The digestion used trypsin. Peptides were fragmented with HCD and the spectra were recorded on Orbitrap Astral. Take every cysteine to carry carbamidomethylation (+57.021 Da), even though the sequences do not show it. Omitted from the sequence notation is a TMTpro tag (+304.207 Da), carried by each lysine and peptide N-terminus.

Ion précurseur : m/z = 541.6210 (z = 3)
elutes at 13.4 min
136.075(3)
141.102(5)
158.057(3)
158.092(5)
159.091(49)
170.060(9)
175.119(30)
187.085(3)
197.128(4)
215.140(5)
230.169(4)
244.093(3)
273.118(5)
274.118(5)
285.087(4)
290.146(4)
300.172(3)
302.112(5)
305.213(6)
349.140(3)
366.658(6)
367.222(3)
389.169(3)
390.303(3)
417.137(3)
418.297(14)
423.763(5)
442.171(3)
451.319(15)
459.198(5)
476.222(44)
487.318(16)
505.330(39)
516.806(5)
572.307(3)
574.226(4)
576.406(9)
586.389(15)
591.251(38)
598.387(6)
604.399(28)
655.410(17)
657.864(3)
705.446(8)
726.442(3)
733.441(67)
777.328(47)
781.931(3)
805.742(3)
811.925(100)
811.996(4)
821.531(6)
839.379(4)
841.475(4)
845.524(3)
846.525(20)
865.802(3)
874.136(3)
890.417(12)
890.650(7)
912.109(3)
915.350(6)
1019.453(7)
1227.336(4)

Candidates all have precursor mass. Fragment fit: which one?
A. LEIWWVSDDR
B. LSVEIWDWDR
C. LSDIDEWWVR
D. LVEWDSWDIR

LSVEIWDWDR, listed as B. Ion types: b and y; matched: 3 for A, 13 for B, 5 for C and 2 for D.

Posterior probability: 99%
Peak annotations: 158.09 is y1-NH3, 159.09 is W immonium, 175.12 is y1, 273.12 is y2-NH3, 274.12 is int WD-CO, 290.15 is y2, 300.17 is int IW, 302.11 is int WD, 305.21 is intact tag, 389.17 is y5(2+), 390.30 is a1, 417.14 is int DWD, 418.30 is b1, 459.20 is y3-NH3, 476.22 is y3, 487.32 is b2-H2O, 505.33 is b2, 574.23 is y4-NH3, 576.41 is a3, 586.39 is b3-H2O, 591.25 is y4, 604.40 is b3, 705.45 is a4, 733.44 is b4, 777.33 is y5, 811.93 is precursor(2+), 846.53 is b5, 890.42 is y6, 1019.45 is y7